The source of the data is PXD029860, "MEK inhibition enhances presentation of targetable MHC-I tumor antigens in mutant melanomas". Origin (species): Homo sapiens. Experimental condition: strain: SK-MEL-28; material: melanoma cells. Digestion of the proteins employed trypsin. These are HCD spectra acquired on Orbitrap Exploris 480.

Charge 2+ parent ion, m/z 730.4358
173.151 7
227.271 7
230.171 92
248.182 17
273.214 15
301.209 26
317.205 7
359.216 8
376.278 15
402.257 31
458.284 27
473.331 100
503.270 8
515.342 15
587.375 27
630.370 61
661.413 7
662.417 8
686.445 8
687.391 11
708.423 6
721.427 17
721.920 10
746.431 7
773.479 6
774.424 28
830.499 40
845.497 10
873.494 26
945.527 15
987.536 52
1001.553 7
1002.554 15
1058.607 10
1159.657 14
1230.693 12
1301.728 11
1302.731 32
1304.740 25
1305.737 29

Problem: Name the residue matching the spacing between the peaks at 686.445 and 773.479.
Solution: The gap comes to 87.034. The residue that fits is serine (S), residue mass 87.032.

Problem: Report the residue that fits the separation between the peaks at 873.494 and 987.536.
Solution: Gap: 114.042 | Match: asparagine (N) | Residue mass: 114.043

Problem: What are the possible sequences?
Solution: [TMT6plex]-ATIDGSVNPK[TMT6plex]
Probability correct: 99%

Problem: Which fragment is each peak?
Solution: 230.171 is cleaved tag, 273.214 is a1, 301.209 is b1, 376.278 is y1, 402.257 is b2, 473.331 is y2, 515.342 is b3, 587.375 is y3, 630.370 is b4, 686.445 is y4, 687.391 is b5, 721.427 is p-H2O++, 721.920 is p-NH3++, 746.431 is a6, 773.479 is y5, 774.424 is b6, 830.499 is y6, 845.497 is a7, 873.494 is b7, 945.527 is y7, 987.536 is b8, 1058.607 is y8, 1159.657 is y9